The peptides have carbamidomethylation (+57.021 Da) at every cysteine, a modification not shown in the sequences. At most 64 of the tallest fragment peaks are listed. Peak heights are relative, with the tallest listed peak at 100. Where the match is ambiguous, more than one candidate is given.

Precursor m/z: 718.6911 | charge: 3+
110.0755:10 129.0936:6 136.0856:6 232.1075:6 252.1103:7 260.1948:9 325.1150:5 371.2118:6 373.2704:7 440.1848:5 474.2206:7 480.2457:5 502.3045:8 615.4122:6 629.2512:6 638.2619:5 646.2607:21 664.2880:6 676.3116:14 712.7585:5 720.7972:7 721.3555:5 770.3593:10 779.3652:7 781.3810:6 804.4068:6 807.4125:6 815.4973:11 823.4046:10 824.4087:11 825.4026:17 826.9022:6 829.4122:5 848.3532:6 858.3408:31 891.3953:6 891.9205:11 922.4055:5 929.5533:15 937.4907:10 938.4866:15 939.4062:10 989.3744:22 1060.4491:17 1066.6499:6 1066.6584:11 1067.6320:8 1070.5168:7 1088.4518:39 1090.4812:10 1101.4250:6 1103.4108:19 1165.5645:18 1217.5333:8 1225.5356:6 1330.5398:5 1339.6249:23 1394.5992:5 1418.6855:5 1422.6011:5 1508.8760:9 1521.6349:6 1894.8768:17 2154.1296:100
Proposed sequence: CDVRDPDMVHNTVLELIK [very strong]
Modified residues: only the fixed ones
Theoretical neutral mass: 2153.0609 Da
Intensity explained: 28%
Bonds covered: 9 of 17
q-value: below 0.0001
Protein match: 2,4-dienoyl-CoA reductase [(3E)-enoyl-CoA-producing], mitochondrial (Decr1, Q9CQ62)
Precursor neutral mass: 2153.051 Da
What each peak is:
mz,ion
260.1948,y2
615.4122,y5
646.2607,b5
720.7972,b12^2+
858.3408,b7
891.3953,b15^2+
929.5533,y8
989.3744,b8
1060.4491,a9
1088.4518,b9
1422.6011,b12-H2O
1521.6349,b13-H2O
1894.8768,b16

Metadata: The sample analysed here came from Mus musculus. The enzyme used for digestion was trypsin. Spectra were acquired on TripleTOF 5600.